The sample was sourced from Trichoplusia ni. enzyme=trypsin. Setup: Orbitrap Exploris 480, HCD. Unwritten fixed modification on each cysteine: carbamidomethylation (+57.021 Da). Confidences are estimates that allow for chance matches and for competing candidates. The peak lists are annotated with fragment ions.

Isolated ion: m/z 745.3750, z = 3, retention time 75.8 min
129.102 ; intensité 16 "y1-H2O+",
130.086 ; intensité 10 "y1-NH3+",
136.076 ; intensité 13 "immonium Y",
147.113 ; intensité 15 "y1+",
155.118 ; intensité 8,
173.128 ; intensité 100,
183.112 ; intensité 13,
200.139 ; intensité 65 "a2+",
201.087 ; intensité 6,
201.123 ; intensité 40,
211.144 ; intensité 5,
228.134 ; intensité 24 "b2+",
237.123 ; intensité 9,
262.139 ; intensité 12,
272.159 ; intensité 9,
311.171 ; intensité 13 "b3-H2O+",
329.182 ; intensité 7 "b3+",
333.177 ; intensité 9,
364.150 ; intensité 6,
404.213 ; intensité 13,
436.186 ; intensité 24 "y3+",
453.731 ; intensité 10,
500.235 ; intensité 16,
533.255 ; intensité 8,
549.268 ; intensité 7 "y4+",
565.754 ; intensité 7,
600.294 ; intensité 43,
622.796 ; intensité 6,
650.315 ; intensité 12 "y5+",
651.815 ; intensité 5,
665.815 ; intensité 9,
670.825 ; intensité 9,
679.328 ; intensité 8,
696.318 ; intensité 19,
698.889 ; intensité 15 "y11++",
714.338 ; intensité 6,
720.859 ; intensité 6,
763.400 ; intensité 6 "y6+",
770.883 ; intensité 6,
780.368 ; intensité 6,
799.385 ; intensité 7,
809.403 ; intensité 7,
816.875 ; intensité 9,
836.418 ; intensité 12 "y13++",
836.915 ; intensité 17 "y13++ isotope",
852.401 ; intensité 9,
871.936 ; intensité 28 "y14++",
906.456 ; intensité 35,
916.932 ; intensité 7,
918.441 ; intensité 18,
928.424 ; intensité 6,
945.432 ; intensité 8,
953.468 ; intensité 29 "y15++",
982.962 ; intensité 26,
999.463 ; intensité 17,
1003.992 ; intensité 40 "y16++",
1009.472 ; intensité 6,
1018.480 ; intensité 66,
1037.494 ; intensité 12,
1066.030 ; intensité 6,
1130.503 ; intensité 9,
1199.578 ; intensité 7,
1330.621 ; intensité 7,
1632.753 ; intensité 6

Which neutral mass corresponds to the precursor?
2233.103 Da, i.e. (m/z − 1.00728) × 3.

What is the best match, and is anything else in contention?
* NLTYACDVRHQLLTICEK | 99%